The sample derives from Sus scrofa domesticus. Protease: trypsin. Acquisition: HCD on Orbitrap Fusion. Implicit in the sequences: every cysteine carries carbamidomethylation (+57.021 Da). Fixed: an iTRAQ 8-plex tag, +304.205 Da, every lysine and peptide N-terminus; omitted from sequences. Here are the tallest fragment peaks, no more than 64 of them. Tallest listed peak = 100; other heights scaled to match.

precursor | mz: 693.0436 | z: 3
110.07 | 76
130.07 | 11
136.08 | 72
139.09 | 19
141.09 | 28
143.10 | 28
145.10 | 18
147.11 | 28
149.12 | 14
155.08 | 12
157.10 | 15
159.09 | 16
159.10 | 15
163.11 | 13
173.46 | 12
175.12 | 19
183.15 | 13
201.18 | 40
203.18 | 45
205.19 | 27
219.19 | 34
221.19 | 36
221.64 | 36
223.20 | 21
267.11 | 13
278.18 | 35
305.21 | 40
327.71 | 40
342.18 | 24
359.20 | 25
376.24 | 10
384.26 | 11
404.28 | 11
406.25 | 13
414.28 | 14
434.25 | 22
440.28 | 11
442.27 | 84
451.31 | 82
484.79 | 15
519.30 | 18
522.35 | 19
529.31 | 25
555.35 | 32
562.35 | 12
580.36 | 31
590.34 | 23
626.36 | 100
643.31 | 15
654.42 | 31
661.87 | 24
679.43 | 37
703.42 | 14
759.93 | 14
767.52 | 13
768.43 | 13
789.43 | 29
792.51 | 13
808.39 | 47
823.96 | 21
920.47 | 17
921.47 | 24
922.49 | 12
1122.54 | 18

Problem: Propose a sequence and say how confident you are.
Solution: TGGCQISNYIVEK [secure, 99%]

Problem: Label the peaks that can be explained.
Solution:
  451.31 y1
  580.36 y2
  679.43 y3
  792.51 y4
  406.25 b1
  808.39 b5
  921.47 b6
  1122.54 b8
  562.35 y2-H2O
  626.36 y8-H2O++
  136.08 Y immonium

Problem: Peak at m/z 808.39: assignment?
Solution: What appears at m/z 808.39 is b5, namely the first 5 residues (TGGCQ), charge 1+.

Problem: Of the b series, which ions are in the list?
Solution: b1, b5, b6 and b8.